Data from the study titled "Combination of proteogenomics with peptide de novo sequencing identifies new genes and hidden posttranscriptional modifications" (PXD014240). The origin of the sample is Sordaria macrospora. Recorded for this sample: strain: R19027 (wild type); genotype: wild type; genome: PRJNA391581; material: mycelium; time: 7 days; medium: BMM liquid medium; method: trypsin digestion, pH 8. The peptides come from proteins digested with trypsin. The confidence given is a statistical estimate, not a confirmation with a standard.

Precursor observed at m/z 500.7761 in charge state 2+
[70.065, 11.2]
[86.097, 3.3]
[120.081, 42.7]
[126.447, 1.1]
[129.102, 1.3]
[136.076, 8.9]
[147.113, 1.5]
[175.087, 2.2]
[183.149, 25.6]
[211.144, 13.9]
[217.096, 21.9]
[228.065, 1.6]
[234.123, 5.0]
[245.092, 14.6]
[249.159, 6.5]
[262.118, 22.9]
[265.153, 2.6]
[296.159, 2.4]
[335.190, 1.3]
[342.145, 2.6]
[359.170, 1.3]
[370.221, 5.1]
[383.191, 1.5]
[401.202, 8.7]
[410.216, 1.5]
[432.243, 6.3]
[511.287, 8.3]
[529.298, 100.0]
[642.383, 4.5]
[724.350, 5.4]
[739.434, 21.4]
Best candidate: FNPLPPTSK (99%)
Explained intensity: 84%
Bonds covered: 6 of 8
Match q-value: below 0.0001
Protein match: Aminotransferase class V domain-containing protein (SMACR_07302, A0A8S8ZNT8)
Residues: 285-293
Precursor neutral mass: 999.538 Da
Labelled peaks: imm P (70.07), imm L/I (86.10), imm F (120.08), y1-H2O (129.10), y1 (147.11), int(PL-CO) (183.15), int(PL) (211.14), a2 (234.12), b2-NH3 (245.09), b2 (262.12), y5²⁺ (265.15), int(PPT) (296.16), y3 (335.19), b3-NH3 (342.15), b3 (359.17), y7²⁺ (370.22), int(PPTS) (383.19), y4 (432.24), y5-H2O (511.29), y5 (529.30), y6 (642.38), y7 (739.43)